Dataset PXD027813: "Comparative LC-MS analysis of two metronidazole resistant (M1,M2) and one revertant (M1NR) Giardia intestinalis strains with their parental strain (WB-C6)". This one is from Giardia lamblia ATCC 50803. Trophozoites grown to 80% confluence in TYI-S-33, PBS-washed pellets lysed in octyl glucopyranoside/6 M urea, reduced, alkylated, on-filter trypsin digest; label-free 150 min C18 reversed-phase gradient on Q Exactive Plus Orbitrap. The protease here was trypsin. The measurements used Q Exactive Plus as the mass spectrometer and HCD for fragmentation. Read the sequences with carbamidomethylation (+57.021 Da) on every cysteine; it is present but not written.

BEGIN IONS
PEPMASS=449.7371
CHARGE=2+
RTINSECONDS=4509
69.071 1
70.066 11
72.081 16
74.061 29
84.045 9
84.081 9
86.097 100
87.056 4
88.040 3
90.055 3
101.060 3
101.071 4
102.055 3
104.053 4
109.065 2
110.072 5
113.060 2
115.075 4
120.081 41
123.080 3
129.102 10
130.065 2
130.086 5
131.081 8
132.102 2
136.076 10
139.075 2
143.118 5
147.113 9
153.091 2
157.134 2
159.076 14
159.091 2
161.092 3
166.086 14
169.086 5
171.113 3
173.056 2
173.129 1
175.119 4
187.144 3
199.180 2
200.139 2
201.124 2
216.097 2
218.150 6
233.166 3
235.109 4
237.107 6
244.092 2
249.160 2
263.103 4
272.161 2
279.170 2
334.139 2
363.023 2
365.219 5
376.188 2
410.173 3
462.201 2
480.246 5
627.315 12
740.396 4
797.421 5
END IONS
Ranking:
1. TGLFDFAK: firm
PTMs: none; Monoisotopic mass: 897.4596 Da; Precursor error: +0.0 ppm; Stretches of unproven order: none
Matched peaks: a1 74.061; immonium K-NH3 84.081; immonium L/I 86.097; immonium D 88.040; immonium F 120.081; y1-H2O 129.102; y1-NH3 130.086; a2 131.081; int GL-CO 143.118; y1 147.113; b2 159.076; int GL 171.113; y2-H2O 200.139; y2-NH3 201.124; y2 218.150; int FD-CO 235.109; int FD 263.103; b3 272.161; int DFA 334.139; y3 365.219; int LFD 376.188; int FDF 410.173; y4 480.246; y5 627.315; y6 740.396; y7 797.421